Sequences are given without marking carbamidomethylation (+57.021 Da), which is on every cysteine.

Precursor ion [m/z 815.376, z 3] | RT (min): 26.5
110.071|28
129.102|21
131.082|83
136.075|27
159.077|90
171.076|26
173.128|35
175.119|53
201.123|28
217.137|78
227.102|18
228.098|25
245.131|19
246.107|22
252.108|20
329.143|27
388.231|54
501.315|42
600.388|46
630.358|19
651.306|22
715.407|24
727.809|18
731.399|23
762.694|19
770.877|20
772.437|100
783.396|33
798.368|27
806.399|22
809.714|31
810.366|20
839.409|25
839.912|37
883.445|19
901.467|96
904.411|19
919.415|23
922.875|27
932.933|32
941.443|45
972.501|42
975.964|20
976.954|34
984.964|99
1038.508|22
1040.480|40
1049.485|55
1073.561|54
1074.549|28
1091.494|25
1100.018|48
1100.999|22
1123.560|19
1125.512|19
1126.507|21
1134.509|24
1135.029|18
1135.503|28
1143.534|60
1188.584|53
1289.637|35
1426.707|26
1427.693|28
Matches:
1. SASTESGFHNHTDTAEGDVIAAAR	near certain, 99%
Modifications: none | Elemental formula: C100H154N32O40 | Intensity explained: 71%
Peak labels: 110.071: immonium H, 131.082: a2, 159.077: b2, 175.119: y1, 228.098: b3-H2O, 246.107: b3, 252.108: internal-HN, 329.143: b4-H2O, 388.231: y4, 501.315: y5, 600.388: y6, 715.407: y7, 727.809: b14-H2O++, 770.877: y15++, 772.437: y8, 809.714: precursor-NH3+++, 839.409: y16++, 839.912: y16++ iso1, 901.467: y9, 904.411: y17-NH3++, 922.875: b18++, 932.933: y18-NH3++, 941.443: y18++, 972.501: y10, 975.964: y19-H2O++, 984.964: y19++, 1040.480: y20-H2O++, 1049.485: y20++, 1073.561: y11, 1091.494: y21-NH3++, 1100.018: y21++, 1126.507: b23-H2O++, 1134.509: y22-H2O++, 1135.029: y22-NH3++, 1135.503: b23++, 1143.534: y22++, 1188.584: y12, 1289.637: y13, 1426.707: y14

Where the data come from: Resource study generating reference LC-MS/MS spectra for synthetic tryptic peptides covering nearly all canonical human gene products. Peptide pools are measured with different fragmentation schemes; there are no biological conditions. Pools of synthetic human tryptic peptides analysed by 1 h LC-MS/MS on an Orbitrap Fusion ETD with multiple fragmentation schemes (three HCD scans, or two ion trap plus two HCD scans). Acquired with HCD fragmentation. The peptides are synthetic standards.